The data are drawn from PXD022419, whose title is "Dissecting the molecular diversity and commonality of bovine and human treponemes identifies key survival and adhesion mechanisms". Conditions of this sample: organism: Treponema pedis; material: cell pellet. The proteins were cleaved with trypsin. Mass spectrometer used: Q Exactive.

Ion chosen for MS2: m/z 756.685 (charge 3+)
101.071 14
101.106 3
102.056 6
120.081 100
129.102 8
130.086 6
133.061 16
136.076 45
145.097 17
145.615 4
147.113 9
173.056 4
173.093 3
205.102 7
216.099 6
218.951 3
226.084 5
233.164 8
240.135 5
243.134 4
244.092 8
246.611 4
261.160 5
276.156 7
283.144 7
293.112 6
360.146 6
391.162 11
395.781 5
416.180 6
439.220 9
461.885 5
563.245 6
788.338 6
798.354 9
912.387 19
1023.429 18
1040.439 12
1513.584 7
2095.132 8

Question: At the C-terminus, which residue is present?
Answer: Lysine, i.e. K.

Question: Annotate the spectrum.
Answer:
immonium Q: 101.071
immonium K: 101.106
immonium E: 102.056
immonium F: 120.081
y1-H2O: 129.102
y1-NH3: 130.086
immonium Y: 136.076
a2: 145.097
y1: 147.113
b2: 173.093
NT internal: 216.099
NE-H2O internal: 226.084
FI-CO internal: 233.164
IE internal: 243.134
NE internal: 244.092
FI internal: 261.160
y2: 276.156
EY internal: 293.112
NEF internal: 391.162
b4: 416.180
y3: 439.220
b5: 563.245
y6: 798.354
y8-NH3: 1023.429

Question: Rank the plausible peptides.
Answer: TANEFIEYFIQNTEEYEK
Match confidence: 0.99

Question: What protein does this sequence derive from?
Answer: Band 7 domain-containing protein (TPE_2353, S5ZQA0, Treponema pedis), residues 152 to 169.

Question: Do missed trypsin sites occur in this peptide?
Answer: Missed sites: 0.

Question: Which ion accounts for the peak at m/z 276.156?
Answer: The peak at m/z 276.156 is assigned to y2, which represents the last 2 residues (EK), charge 1+.

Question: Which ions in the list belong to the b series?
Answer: b2, b4 and b5.